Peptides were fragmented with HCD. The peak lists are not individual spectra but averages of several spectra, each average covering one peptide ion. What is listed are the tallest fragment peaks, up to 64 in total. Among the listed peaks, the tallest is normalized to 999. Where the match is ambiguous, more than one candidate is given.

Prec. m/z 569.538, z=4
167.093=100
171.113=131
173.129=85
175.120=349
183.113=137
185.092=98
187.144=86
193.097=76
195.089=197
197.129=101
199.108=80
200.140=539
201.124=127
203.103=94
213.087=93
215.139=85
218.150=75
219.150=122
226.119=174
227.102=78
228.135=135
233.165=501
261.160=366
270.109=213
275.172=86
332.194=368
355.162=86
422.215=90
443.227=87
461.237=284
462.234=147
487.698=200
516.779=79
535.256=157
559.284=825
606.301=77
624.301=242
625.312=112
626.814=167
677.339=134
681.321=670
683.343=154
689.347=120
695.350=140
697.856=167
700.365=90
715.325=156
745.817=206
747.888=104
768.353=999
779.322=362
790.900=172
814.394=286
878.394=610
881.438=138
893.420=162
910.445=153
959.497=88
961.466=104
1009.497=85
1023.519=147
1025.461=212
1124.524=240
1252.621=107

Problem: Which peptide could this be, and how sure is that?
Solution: NLGHTTASGAIKDQISGYEGGAK
How sure: 99%

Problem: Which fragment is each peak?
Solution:
y8 768.35
y7 681.32
a2 200.14
y4 332.19
y5 461.24
y11 1124.52
int. GH 195.09
y16(2+) 790.90
y12(2+) 626.81
b14(2+) 697.86
b10-NH3 893.42
b10 910.45
b11 1023.52
y5 iso1 462.23
b7 695.35
y9 881.44
b2 228.14
b7-H2O 677.34
int. LG 171.11
y2-NH3 201.12
b14-NH3(2+) 689.35
b13-NH3(2+) 625.31
y12 1252.62
int. GH-CO 167.09
int. TT-H2O 185.09
int. TT 203.10
b4 422.22
y5-H2O 443.23
y3 275.17
y10 1009.50
b6-H2O 606.30
y2 218.15

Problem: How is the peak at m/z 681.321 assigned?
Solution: mz=681.321; ion=y7; description=the last 7 residues (GYEGGAK), charge 1+

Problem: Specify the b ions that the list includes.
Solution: b2, b4, b7, b10, b11 and b14.

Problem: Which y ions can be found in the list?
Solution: y2, y3, y4, y5, y7, y8, y9, y10, y11, y12 and y16.